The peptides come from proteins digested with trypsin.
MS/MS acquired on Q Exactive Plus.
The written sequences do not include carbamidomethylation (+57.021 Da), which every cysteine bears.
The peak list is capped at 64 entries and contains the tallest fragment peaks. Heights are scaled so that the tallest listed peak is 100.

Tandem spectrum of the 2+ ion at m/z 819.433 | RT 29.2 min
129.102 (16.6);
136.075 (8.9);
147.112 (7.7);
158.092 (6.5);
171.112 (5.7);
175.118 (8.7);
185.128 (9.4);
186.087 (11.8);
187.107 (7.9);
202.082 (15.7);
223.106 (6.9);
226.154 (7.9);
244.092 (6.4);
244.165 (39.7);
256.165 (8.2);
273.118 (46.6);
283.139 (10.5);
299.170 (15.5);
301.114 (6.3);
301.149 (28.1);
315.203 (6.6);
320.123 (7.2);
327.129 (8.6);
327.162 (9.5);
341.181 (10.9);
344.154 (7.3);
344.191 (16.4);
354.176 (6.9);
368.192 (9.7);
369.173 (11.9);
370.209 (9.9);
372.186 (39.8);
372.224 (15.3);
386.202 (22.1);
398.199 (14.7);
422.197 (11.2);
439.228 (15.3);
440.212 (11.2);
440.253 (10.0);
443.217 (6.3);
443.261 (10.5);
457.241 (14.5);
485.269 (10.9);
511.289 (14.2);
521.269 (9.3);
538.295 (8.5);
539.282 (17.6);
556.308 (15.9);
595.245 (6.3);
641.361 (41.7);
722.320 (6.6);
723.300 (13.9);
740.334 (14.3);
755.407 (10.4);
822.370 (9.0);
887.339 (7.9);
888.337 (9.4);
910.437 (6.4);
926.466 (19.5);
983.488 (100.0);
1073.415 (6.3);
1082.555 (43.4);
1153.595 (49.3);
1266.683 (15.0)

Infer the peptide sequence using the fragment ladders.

The precursor has m/z 819.433 and charge 2+, which gives a neutral mass of 1636.851 Da.

Beginning at water plus a proton (19.018), read the y ions from the C-terminus:
y1 147.112: +128.094 = K
y2 244.165: +97.053 = P
y3 315.203: +71.038 = A
y4 372.224: +57.021 = G
y5 443.261: +71.037 = A
y7 641.361: +198.100 = possibly P + T (order not shown)
y8 755.407: +114.046 = N
y10 926.466: +171.059 = possibly G + N (order not shown)
y11 983.488: +57.022 = G
y12 1082.555: +99.067 = V
y13 1153.595: +71.040 = A
y14 1266.683: +113.088 = L/I
Intact peptide (MH+) less the final y ion: 371.18 = an unresolved gap

From the N-terminus, the b series, with one proton (1.007) as its origin:
b2 187.107: +186.100 = possibly S + V (order not shown)
b3 301.149: +114.042 = N
b4 372.186: +71.037 = A
b5 485.269: +113.083 = L/I
b6 556.308: +71.039 = A

What the steps support is [gap 186.100]NALAVG[gap 171.059]N[gap 198.100]AGAPK; they leave the rest open. L is written for L/I.

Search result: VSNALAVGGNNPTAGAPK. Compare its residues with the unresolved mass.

186.100 = VS (calculated 186.100)
171.059 = GN (calculated 171.064)
198.100 = PT (calculated 198.100)
Peptide mass: 1636.853 Da (calculated).

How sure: firm
Peak labels:
m/z 129.102: y(1)-18
m/z 147.112: y(1)
m/z 158.092: internal-NA-28
m/z 171.112: internal-AV
m/z 185.128: internal-AL
m/z 186.087: internal-NA
m/z 187.107: b(2)
m/z 202.082: internal-SN
m/z 226.154: y(2)-18
m/z 244.165: y(2)
m/z 256.165: internal-ALA
m/z 273.118: internal-SNA
m/z 283.139: b(3)-18
m/z 299.170: internal-NAL
m/z 301.149: b(3)
m/z 315.203: y(3)
m/z 344.191: a(4)
m/z 354.176: b(4)-18
m/z 370.209: internal-NALA
m/z 372.186: b(4)
m/z 372.224: y(4)
m/z 386.202: internal-SNAL
m/z 443.261: y(5)
m/z 485.269: b(5)
m/z 538.295: b(6)-18
m/z 539.282: b(6)-17
m/z 556.308: b(6)
m/z 641.361: y(7)
m/z 755.407: y(8)
m/z 926.466: y(10)
m/z 983.488: y(11)
m/z 1082.555: y(12)
m/z 1153.595: y(13)
m/z 1266.683: y(14)